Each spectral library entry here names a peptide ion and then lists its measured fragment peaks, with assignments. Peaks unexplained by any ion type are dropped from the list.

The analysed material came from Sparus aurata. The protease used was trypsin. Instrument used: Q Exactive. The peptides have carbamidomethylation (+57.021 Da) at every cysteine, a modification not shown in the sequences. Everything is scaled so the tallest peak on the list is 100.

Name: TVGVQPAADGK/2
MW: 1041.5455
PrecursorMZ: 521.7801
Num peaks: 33
74.0609 3 a1
84.0451 8 Q-NH3 immonium
84.0815 6 K-NH3 immonium
101.0715 19 Q immonium
129.1025 20 y1-H2O
130.0865 3 y1-NH3
147.1129 4 y1
157.0973 7 int. VG
169.0974 2 int. PA
173.1287 100 a2
186.1238 2 y2-H2O
187.0716 7 int. AD
201.1235 26 b2
204.1345 9 y2
226.1189 2 int. QP
228.1345 2 int. VQ
240.1343 4 b3-H2O
258.1450 18 b3
285.1562 4 int. GVQ
319.1616 5 y3
329.2187 6 a4
334.6716 2 y7-H2O^2
355.1613 8 int. PAAD
357.2125 2 b4
390.1982 6 y4
412.1832 2 int. PAADG
461.2362 3 y5
540.2781 3 y6-H2O
558.2885 38 y6
668.3361 5 y7-H2O
669.3207 11 y7-NH3
686.3455 2 y7
842.4366 14 y9
Estimated confidence: 0.99

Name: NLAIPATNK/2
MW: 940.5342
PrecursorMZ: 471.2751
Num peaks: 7
70.0658 13 P immonium
86.0970 100 L/I immonium
200.1391 55 a2
228.1339 26 b2
299.1714 13 b3
362.2022 13 y3
530.2932 40 y5
Estimated confidence: 0.99